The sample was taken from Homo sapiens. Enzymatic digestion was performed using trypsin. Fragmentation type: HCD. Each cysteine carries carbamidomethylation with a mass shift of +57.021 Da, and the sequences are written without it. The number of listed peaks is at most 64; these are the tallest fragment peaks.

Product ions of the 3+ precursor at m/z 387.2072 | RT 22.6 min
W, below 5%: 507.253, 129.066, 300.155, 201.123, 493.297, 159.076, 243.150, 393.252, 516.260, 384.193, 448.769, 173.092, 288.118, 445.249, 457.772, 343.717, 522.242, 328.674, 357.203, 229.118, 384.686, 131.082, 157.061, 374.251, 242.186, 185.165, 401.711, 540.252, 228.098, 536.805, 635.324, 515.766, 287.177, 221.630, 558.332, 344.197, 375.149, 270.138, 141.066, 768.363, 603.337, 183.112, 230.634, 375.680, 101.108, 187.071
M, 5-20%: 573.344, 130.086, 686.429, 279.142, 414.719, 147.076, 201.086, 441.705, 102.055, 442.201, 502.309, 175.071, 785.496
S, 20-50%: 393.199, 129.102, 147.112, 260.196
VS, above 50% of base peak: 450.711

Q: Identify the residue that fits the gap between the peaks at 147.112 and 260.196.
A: The interval measures 113.084 and matches leucine or isoleucine (L/I), residue mass 113.084.

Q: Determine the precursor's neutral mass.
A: 1158.600 Da, where the mass equals 3 times (m/z − 1.00728).

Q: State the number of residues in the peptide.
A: Peptide length = 9 residues.

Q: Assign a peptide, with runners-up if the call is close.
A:
  ERRDLDDLK (prob. 0.98)

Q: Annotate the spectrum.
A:
101.108 K immonium
102.055 a1
129.102 y1-H2O
130.086 y1-NH3
147.112 y1
201.123 DL-CO internal
221.630 b3^2+
229.118 DL internal
242.186 y2-H2O
260.196 y2
270.138 b4-H2O^2+
279.142 b4^2+
384.193 b6-H2O^2+
384.686 b6-NH3^2+
393.199 b6^2+
441.705 b7-H2O^2+
442.201 b7-NH3^2+
450.711 b7^2+
507.253 b8^2+
540.252 b4-NH3
603.337 y5
768.363 b6-NH3
Another precursor seems to contribute: SSAEVIAQARK, 3+, precursor 387.22. Ions: b2 175.071, y3 374.251, b4 375.149, y4 502.309, y5 573.344, y6 686.429, y7 785.496